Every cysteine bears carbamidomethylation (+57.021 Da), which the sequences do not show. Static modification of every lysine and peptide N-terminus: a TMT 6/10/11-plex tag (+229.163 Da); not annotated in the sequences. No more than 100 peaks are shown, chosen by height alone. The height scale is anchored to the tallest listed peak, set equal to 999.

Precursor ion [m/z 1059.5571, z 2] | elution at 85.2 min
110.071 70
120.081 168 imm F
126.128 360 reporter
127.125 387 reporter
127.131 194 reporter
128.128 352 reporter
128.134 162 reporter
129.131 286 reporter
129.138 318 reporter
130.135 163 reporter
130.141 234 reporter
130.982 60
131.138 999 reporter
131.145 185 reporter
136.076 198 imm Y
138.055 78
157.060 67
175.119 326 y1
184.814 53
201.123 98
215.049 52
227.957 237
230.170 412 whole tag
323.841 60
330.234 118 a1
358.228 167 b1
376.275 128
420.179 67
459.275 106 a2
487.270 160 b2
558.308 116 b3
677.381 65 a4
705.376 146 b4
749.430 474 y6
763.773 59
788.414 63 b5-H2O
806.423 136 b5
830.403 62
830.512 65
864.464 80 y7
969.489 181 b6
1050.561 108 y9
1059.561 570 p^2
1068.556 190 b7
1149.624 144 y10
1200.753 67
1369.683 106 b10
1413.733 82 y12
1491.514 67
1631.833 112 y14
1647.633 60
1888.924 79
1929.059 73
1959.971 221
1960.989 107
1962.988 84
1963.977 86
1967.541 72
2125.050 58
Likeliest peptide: QEAFTYVSVDLGQIYR
Estimated probability: 0.99
Close rivals: -
Modifications: only the fixed ones; Molecular formula: C94[13C]4H149N22[15N]O29; Calculated monoisotopic mass: 2117.0996 Da; Matched intensity: 79%; Cleavages seen: 10 of 15; Protein: Uninflatable, isoform C (uif, E1JHA6); Order not shown by the fragments: S8-V9, L11-Y15

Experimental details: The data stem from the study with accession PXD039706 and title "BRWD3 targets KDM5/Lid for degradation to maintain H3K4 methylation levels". Sample source (organism): Drosophila melanogaster. Conditions of this sample: material: embryos; time: 18-24 h after egg laying; extract: anti-HA immunoprecipitation; mixed conditions: BRWD3-HA IP and Oregon-R control IP, 3 replicates each. Protein digestion was performed with trypsin. MS/MS on Orbitrap Fusion, fragmentation by HCD.